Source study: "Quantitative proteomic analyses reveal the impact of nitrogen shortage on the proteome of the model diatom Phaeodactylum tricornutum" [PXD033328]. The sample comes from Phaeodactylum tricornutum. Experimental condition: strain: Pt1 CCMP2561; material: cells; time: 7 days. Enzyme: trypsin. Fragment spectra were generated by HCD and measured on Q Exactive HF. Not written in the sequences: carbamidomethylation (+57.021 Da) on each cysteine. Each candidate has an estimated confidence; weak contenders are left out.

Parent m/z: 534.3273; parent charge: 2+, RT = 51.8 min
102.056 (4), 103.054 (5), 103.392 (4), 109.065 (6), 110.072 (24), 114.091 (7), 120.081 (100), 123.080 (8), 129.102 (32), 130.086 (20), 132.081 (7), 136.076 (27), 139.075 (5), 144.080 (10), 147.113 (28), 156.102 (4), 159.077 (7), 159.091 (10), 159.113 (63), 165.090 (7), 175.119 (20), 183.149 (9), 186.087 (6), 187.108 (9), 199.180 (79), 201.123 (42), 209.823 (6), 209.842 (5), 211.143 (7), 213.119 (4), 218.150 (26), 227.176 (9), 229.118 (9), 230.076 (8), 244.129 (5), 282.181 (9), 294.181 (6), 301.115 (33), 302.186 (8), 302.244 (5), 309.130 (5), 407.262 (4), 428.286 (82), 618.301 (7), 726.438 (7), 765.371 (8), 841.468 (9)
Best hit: LLDGGAIPIAK
Assignment confidence: 99%
Mods: none; Mass error: +1.3 ppm; Intensity explained: 48%; Bond coverage: 4 of 10; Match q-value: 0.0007; Residues the ladder does not order: D3-I7, P8-I9
Peak identities:
| m/z | ion |
|---|---|
| 428.29 | y4 |
| 199.18 | a2 |
| 201.12 | y2-17 |
| 301.12 | int. DGGA |
| 129.10 | y1-18 |
| 147.11 | y1 |
| 218.15 | y2 |
| 130.09 | y1-17 |
| 227.18 | b2 |
| 282.18 | int. AIP |
| 841.47 | y9 |
| 230.08 | int. DGG |
| 186.09 | int. GGA |